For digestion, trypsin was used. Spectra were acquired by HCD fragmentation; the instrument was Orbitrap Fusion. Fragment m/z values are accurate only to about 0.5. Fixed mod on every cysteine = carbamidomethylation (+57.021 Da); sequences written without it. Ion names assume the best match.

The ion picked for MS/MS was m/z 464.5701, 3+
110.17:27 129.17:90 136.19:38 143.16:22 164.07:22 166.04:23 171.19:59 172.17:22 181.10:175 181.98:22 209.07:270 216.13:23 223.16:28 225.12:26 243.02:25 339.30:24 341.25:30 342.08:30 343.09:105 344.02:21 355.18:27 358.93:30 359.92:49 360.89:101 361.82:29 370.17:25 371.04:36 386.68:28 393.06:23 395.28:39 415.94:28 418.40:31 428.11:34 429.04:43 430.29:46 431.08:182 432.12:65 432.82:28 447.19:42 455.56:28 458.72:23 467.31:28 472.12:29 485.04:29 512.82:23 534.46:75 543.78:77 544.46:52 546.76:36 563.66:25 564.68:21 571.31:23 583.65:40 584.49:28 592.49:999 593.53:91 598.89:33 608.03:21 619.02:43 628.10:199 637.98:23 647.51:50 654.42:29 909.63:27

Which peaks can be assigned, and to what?
181.10 a2+, 209.07 b2+, 360.89 b7++, 543.78 y10++, 592.49 y11++, 628.10 y12++

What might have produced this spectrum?
HAPCAALGEGRRP
How sure: 0.99

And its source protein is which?
DNA-3-methyladenine glycosylase I (KEC54_24090, A0AAX3WDK5), residues 197 to 209 (not unique: other genes encoding it, 1).